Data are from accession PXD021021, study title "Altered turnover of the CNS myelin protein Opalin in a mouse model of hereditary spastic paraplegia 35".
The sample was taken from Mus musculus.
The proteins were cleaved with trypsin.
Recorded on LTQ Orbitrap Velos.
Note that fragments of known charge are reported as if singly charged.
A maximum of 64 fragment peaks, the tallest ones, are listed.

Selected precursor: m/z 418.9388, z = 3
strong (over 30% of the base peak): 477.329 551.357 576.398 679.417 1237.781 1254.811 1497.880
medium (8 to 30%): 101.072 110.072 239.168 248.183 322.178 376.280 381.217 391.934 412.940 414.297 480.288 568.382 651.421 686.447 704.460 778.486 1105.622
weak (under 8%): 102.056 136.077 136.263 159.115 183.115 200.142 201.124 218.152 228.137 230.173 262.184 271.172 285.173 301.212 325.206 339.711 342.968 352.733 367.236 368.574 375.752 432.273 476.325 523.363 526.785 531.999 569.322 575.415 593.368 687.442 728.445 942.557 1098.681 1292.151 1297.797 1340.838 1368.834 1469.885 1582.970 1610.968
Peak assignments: Q immonium = 101.07; H immonium = 110.07; internal VT-H2O = 183.12; internal QV-CO = 200.14; internal VT = 201.12; internal QV = 228.14; cleaved tag = 230.17; y2++ = 239.17; b1 = 301.21; y4++ = 352.73; y1 = 376.28; p-H2O+++ = 412.94; b2 = 414.30; y2 = 477.33; a3 = 523.36; b3 = 551.36; y3 = 576.40; a4 = 651.42; b4 = 679.42; y4-H2O = 686.45; y4 = 704.46; b5 = 778.49; p = 1254.81
Likeliest peptide: [+229.1629]-AIHQVTK[+229.1629] (0.90)
PTMs: a TMT 6/10/11-plex tag on the N-terminus and a TMT 6/10/11-plex tag on K7
Formula: C51[13C]8H101N13[15N]2O14
Theoretical neutral mass: 1253.7862 Da
Error: +6.7 ppm
Cleavages seen: 6 of 6
From protein: Aspartate aminotransferase, mitochondrial (Got2, P05202)
Protein positions: 424-430
Termini: one end was not made by the enzyme